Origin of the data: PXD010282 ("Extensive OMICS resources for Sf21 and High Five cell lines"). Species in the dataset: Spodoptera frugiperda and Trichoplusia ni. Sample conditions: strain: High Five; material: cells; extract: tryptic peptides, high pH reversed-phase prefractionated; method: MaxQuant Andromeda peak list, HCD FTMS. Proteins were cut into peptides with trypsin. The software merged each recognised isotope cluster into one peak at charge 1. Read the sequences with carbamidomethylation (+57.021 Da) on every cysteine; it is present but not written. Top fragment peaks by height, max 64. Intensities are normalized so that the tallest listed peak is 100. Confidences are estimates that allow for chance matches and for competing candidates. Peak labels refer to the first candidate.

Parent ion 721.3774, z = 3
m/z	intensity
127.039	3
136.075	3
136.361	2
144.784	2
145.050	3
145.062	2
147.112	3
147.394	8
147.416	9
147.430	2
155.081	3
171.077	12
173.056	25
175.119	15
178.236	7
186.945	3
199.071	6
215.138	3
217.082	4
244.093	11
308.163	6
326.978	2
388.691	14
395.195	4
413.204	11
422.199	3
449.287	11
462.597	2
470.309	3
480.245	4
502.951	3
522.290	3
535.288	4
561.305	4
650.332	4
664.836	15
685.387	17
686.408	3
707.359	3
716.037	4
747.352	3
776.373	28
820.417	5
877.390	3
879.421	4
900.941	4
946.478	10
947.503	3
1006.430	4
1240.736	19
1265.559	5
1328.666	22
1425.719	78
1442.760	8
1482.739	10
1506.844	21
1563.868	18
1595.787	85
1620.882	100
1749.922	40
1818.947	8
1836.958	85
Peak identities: y15 (1620.882), y17 (1836.958), y16 (1749.922), y13 (1506.844), y11 (1240.736), y14 (1563.868), y12^2 (685.387), y1 (175.119), internal EGG (244.093), y8^2 (449.287), b4 (413.204), y17-H2O (1818.947), internal SE-H2O (199.071), b3-H2O (308.163), b12 (1265.559), b4-H2O (395.195), internal SE (217.082), y4 (470.309), internal TI (215.138)
Best candidate: [Gln->pyro-Glu]-QTISEGGHETIEIASRPVVR
Match probability: 99%
Formula: C92H152N28O32 | Cleavages seen: 10 of 19 | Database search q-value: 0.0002 | Source protein: Nesprin-1-like isoform X1 (LOC113497210, A0A7E5VVT2)